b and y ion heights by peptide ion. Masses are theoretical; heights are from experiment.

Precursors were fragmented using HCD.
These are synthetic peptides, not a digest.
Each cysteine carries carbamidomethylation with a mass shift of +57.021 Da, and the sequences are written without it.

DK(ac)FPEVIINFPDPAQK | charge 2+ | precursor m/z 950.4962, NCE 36
147.11:2 "y1",275.17:8 "y2",286.14:78 "b2",346.21:4 "y3",
433.21:28 "b3",443.26:100 "y4",558.29:2 "y5",621.35:2 "y11^2+",
655.34:44 "y6",659.30:2 "b5",758.37:2 "b6",802.41:17 "y7",
916.45:17 "y8",1029.54:16 "y9",1142.62:11 "y10",1241.69:4 "y11",
1370.73:2 "y12",1467.78:8 "y13"

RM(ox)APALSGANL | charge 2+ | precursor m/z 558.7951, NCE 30
132.10:10 "y1",246.14:59 "y2",317.18:8 "y3",328.68:21 "b6^2+",
372.20:15 "b7^2+",374.20:7 "y4",375.18:16 "b3",400.71:21 "b8^2+",
436.23:24 "b9^2+",461.24:8 "y5",493.25:6 "b10^2+",543.27:53 "b5",
656.35:100 "b6",742.41:6 "y8",743.39:51 "b7",800.41:67 "b8",
871.45:90 "b9",985.49:16 "b10"

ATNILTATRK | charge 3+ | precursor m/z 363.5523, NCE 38
147.11:12 "y1",173.09:24 "b2",238.15:2 "y4^2+",287.14:10 "b3",
288.68:4 "y5^2+",303.21:6 "y2",345.22:1 "y6^2+",400.22:3 "b4",
404.26:19 "y3",475.30:45 "y4",576.35:100 "y5",689.43:70 "y6",
802.51:8 "y7"

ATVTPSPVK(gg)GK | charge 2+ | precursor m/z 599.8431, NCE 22
173.09:4 "b2",204.13:4 "y2",272.16:5 "b3",373.21:41 "b4",
413.74:28 "y7^2+",446.27:2 "y3",464.27:26 "y8^2+",513.80:11 "y9^2+",
557.29:2 "b6",564.32:3 "y10^2+",642.39:5 "y5",729.43:4 "y6",
826.48:100 "y7",927.53:22 "y8",995.55:3 "b9",1026.59:5 "y9"